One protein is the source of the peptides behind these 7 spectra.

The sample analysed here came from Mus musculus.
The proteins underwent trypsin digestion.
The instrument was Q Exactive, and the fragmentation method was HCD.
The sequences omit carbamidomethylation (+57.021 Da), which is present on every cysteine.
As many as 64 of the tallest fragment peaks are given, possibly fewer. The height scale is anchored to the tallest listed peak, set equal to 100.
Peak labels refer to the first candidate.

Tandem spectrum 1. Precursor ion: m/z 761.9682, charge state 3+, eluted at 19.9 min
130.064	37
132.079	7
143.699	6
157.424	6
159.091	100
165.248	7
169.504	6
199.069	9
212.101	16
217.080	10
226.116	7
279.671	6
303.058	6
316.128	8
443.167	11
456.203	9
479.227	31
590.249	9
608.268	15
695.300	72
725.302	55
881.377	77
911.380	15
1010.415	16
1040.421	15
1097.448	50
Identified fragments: 479.227 (y4) | 608.268 (y5 +E) | 695.300 (y6 +S) | 881.377 (y7 +W) | 1010.415 (y8 +E) | 1097.448 (y9 +S) | 212.101 (b2 +NP) | 443.167 (b4 +AC) | 725.302 (b7 +GPQ) | 911.380 (b8 +W) | 1040.421 (b9 +E) | 199.069 (int. SE-H2O) | 217.080 (int. SE) | 226.116 (int. PQ) | 316.128 (int. WE) | 159.091 (immonium W)
Interpretation: NPACGPQWEM[+15.9949]SEWSECTAK
Confidence in the match: 99%

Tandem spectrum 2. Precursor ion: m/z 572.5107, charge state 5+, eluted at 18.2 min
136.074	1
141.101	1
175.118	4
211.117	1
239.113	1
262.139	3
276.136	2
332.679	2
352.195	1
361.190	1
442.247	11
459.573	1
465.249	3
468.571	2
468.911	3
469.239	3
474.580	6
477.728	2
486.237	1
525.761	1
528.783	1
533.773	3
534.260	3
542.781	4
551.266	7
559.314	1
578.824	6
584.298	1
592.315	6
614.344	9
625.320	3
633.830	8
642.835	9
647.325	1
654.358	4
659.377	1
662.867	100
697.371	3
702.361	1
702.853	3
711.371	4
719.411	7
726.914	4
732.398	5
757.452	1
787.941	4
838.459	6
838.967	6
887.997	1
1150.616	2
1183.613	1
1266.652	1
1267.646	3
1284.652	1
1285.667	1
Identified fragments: 175.118 (y1 +R) | 757.452 (y6) | 578.824 (y10^2) | 614.344 (y11^2 +A) | 662.867 (y12^2 +P) | 442.247 (y12^3) | 719.411 (y13^2 +I) | 787.941 (y14^2 +H) | 838.459 (y15^2 +T) | 559.314 (y15^3) | 887.997 (y16^2 +V) | 732.398 (y20^3) | 551.266 (b5) | 276.136 (b5^2) | 332.679 (b6^2 +L) | 361.190 (b7^2 +G) | 486.237 (b9^2 +YS) | 542.781 (b10^2 +L) | 1183.613 (b11 +V) | 592.315 (b11^2) | 1284.652 (b12 +T) | 642.835 (b12^2) | 711.371 (b13^2 +H) | 474.580 (b13^3) | 654.358 (y12-NH3^2) | 647.325 (b6-NH3) | 477.728 (b9-NH3^2) | 533.773 (b10-H2O^2) | 534.260 (b10-NH3^2) | 1266.652 (b12-H2O) | 1267.646 (b12-NH3) | 633.830 (b12-H2O^2) | 702.361 (b13-H2O^2) | 702.853 (b13-NH3^2) | 211.117 (int. TH-CO) | 239.113 (int. TH) | 352.195 (int. THI) | 136.074 (immonium Y) | 838.967 (y15^2 isotope)
Interpretation: KGNNHLGYSLVTHIPAGARDIQIVER
Confidence in the match: 99%

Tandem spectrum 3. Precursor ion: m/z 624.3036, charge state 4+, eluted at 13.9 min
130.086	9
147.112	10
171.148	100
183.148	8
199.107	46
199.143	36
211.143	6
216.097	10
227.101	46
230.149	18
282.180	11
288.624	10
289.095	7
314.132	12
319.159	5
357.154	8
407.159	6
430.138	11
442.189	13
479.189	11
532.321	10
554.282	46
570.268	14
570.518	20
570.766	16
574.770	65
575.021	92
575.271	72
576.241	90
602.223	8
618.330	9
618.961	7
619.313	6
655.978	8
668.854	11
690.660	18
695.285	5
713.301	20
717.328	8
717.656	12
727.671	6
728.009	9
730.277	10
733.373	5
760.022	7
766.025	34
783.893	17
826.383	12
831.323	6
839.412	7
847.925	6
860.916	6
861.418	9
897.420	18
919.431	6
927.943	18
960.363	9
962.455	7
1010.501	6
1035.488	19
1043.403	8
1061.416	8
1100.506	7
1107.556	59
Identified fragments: 147.112 (y1 +K) | 319.159 (y3 +GD) | 479.189 (y4 +C) | 576.241 (y5 +P) | 288.624 (y5^2) | 713.301 (y6 +H) | 357.154 (y6^2) | 826.383 (y7 +I) | 897.420 (y8 +A) | 1010.501 (y9 +L) | 1107.556 (y10 +P) | 554.282 (y10^2) | 618.330 (y11^2 +K) | 668.854 (y12^2 +T) | 733.373 (y13^2 +E) | 783.893 (y14^2 +T) | 847.925 (y15^2 +Q) | 927.943 (y16^2 +C) | 618.961 (y16^3) | 1035.488 (y18^2 +SQ) | 690.660 (y18^3) | 766.025 (y20^3 +PE) | 574.770 (y20^4) | 199.143 (b2 +VV) | 130.086 (y1-NH3) | 695.285 (y6-H2O) | 839.412 (y15-NH3^2) | 919.431 (y16-NH3^2) | 171.148 (a2) | 183.148 (int. PL-CO) | 199.107 (int. PE-CO) | 211.143 (int. PL) | 216.097 (int. SQ) | 227.101 (int. PE) | 230.149 (int. TK) | 282.180 (int. PLA) | 289.095 (int. QC) | 314.132 (int. PES) | 430.138 (int. PCGD) | 442.189 (int. PESQ) | 532.321 (int. PLAIH) | 602.223 (int. PESQC) | 730.277 (int. PESQCQ) | 575.021 (y20^4 isotope) | 575.271 (y20^4 2nd isotope)
Interpretation: VVPESQCQTETKPLAIHPCGDK
Confidence in the match: 99%

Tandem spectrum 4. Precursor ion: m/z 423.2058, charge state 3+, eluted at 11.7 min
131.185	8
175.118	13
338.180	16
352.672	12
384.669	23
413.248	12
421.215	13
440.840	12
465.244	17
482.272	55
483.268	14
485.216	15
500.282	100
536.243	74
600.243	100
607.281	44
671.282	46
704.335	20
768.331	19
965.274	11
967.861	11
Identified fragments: 175.118 (y1 +R) | 338.180 (y2 +Y) | 485.216 (y3 +M[+15.9949]) | 600.243 (y4 +D) | 671.282 (y5 +A) | 768.331 (y6 +P) | 384.669 (y6^2) | 413.248 (b4) | 500.282 (b5 +S) | 421.215 (y3-CH4SO) | 536.243 (y4-CH4SO) | 607.281 (y5-CH4SO) | 704.335 (y6-CH4SO) | 352.672 (y6-CH4SO^2) | 482.272 (b5-H2O)
Interpretation: KQGVSPADM[+15.9949]YR
Confidence in the match: 99%

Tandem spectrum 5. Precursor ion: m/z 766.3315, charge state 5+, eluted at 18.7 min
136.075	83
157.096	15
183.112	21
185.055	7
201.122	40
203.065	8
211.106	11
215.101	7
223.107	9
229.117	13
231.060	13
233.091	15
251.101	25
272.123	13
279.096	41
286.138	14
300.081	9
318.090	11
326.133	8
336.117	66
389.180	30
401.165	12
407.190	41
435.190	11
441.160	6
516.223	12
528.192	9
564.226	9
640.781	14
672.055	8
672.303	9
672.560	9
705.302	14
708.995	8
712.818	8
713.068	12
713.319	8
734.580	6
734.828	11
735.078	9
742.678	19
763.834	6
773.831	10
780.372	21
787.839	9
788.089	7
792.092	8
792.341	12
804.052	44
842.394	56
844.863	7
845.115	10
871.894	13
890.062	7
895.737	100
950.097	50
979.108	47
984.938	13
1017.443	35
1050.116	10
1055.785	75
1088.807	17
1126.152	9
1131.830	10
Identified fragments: 640.781 (y10^2) | 705.302 (y11^2 +E) | 773.831 (y12^2 +H) | 516.223 (y12^3) | 871.894 (y14^2 +PV) | 984.938 (y16^2 +PE) | 708.995 (y17^3 +R) | 742.678 (y18^3 +T) | 780.372 (y19^3 +L) | 804.052 (y20^3 +A) | 842.394 (y21^3 +D) | 895.737 (y22^3 +C) | 950.097 (y23^3 +Y) | 979.108 (y24^3 +S) | 1017.443 (y25^3 +D) | 1055.785 (y26^3 +D) | 1088.807 (y27^3 +V) | 1131.830 (y28^3 +E) | 279.096 (b2 +YD) | 336.117 (b3 +G) | 435.190 (b4 +V) | 564.226 (b5 +E) | 272.123 (y4-NH3^2) | 251.101 (a2) | 407.190 (a4) | 157.096 (int. GV) | 185.055 (int. DS-H2O) | 201.122 (int. VE-CO) | 203.065 (int. DS) | 211.106 (int. VE-H2O) | 215.101 (int. VD) | 229.117 (int. VE) | 231.060 (int. DD) | 286.138 (int. GVE) | 300.081 (int. DDS-H2O) | 318.090 (int. DDS) | 401.165 (int. DGVE) | 136.075 (immonium Y)
Interpretation: YDGVEVDDSYCDALTRPEPVHEFCAGRECQPR
Confidence in the match: 99%

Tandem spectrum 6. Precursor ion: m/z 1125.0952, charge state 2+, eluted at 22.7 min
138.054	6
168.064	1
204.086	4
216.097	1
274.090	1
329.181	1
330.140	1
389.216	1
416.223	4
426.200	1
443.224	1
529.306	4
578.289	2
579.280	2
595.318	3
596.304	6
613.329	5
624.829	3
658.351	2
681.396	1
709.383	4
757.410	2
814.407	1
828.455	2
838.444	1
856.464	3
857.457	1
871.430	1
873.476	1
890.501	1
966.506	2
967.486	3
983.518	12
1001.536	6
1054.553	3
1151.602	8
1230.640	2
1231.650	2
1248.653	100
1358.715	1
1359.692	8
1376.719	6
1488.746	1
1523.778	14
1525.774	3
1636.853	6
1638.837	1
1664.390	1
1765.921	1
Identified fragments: 416.223 (y4) | 529.306 (y5 +L) | 658.351 (y6 +E) | 757.410 (y7 +V) | 983.518 (y9 +PE) | 1054.553 (y10 +A) | 1151.602 (y11 +P) | 1248.653 (y12 +P) | 624.829 (y12^2) | 1376.719 (y13 +Q) | 1523.778 (y14 +F) | 1636.853 (y15 +L) | 613.329 (b6) | 873.476 (b8 +LF) | 1001.536 (b9 +Q) | 1230.640 (y12-H2O) | 1358.715 (y13-H2O) | 1359.692 (y13-NH3) | 595.318 (b6-H2O) | 596.304 (b6-NH3) | 709.383 (b7-NH3) | 216.097 (int. SQ) | 329.181 (int. SQL) | 330.140 (int. NSQ) | 389.216 (int. QLF) | 443.224 (int. LNSQ) | 1231.650 (y12-H2O isotope)
Interpretation: LGLNSQLFQPPAPEVELGPSR
Confidence in the match: 99%

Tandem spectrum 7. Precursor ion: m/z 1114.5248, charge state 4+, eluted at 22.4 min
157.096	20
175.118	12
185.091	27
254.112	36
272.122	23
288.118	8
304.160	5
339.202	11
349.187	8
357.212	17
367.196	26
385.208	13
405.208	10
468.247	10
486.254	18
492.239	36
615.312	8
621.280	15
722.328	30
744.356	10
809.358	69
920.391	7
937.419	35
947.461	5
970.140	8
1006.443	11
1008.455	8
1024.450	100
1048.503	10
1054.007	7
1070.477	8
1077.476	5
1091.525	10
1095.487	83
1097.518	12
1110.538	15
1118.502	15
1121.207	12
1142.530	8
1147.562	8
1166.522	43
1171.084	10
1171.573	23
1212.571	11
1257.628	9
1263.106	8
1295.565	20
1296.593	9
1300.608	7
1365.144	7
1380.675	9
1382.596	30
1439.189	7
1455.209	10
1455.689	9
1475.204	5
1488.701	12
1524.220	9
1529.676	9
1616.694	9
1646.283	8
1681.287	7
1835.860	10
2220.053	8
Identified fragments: 175.118 (y1 +R) | 304.160 (y2 +E) | 405.208 (y3 +T) | 492.239 (y4 +S) | 621.280 (y5 +E) | 722.328 (y6 +T) | 809.358 (y7 +S) | 937.419 (y8 +Q) | 1024.450 (y9 +S) | 1095.487 (y10 +A) | 1166.522 (y11 +A) | 1295.565 (y12 +E) | 1382.596 (y13 +S) | 1529.676 (y14 +F) | 1616.694 (y15 +S) | 1118.502 (y20^2) | 185.091 (b2 +SP) | 272.122 (b3 +S) | 385.208 (b4 +I) | 486.254 (b5 +T) | 1054.007 (b18^2) | 1110.538 (b19^2 +L) | 920.391 (y8-NH3) | 1006.443 (y9-H2O) | 1077.476 (y10-H2O) | 254.112 (b3-H2O) | 367.196 (b4-H2O) | 468.247 (b5-H2O) | 615.312 (b6-H2O) | 744.356 (b7-H2O) | 1008.455 (b9-H2O) | 157.096 (a2) | 357.212 (a4) | 288.118 (int. SEA)
Interpretation: SPSITFEYTLLQSPHMHHLPPVYYSFSEAASQSTESTER
Confidence in the match: 99%

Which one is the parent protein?
ADAMTS-like protein 2 (Adamtsl2, Q7TSK7).

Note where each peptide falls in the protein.
KGNNHLGYSLVTHIPAGARDIQIVER (222-247), SPSITFEYTLLQSPHMHHLPPVYYSFSEAASQSTESTER (321-359), LGLNSQLFQPPAPEVELGPSR (386-406), KQGVSPADMYR (563-573), YDGVEVDDSYCDALTRPEPVHEFCAGRECQPR (600-631), NPACGPQWEMSEWSECTAK (688-706), VVPESQCQTETKPLAIHPCGDK (777-798).

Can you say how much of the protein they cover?
18% coverage, from 170 of 957 residues.